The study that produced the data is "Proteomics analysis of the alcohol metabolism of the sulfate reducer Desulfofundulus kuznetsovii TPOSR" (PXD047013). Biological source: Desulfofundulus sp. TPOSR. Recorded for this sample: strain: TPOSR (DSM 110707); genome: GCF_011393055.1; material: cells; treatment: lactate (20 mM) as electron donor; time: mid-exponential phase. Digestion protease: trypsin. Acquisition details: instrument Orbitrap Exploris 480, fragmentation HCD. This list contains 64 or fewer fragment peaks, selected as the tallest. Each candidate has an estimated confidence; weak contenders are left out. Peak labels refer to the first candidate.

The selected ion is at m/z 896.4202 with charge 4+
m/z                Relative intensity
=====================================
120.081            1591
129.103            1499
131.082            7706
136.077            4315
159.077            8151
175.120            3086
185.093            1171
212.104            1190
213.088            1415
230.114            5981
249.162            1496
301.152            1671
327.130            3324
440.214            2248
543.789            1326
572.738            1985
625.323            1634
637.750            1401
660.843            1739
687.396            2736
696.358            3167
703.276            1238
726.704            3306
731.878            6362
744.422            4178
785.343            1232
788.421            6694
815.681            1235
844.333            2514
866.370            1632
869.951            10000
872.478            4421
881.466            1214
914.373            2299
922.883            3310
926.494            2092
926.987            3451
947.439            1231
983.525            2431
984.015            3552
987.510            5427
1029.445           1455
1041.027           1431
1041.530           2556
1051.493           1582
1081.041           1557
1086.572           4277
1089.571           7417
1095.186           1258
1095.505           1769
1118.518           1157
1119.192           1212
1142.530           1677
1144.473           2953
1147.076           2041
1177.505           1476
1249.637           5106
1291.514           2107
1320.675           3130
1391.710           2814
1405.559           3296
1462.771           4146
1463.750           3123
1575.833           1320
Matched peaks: 175.12 y1, 687.40 y5, 744.42 y6, 872.48 y7, 987.51 y8, 1086.57 y9, 543.79 y9(2+), 1249.64 y10, 625.32 y10(2+), 1320.68 y11, 660.84 y11(2+), 1391.71 y12, 696.36 y12(2+), 731.88 y13(2+), 1575.83 y14, 788.42 y14(2+), 869.95 y15(2+), 926.49 y16(2+), 983.53 y17(2+), 1041.03 y18(2+), 726.70 y19(3+), 1118.52 y29(3+), 159.08 b2, 230.11 b3, 301.15 b4, 866.37 b9, 1029.45 b10, 1144.47 b11, 572.74 b11(2+), 1291.51 b12, 1405.56 b13, 703.28 b13(2+), 922.88 b17(2+), 1081.04 y19-NH3(2+), 212.10 b3-H2O, 637.75 b12-NH3(2+), 914.37 b17-NH3(2+), 131.08 a2, 185.09 internal PD-CO, 213.09 internal PD, 327.13 internal NPD, 440.21 internal PDNL, 136.08 Imm-Y, 1041.53 y18(2+)+i
Plausible peptides: {"SAAANAEHNYDM[+15.9949]NPDNLYIAAAYVDQGPTWKR": "high, 99%"}
Modifications: oxidation on M12
Elemental formula: C156H228N44O52S
Monoisotopic mass: 3581.6270 Da
Precursor error: +6.9 ppm
Cleavages seen: 23 of 31
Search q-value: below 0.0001
Source protein: Large ribosomal subunit protein uL22 (rplV, A0A1M6G8B6)
Location: 53-84
Order not fixed by the main ion series: S1-A2, N5-N9, P28-K31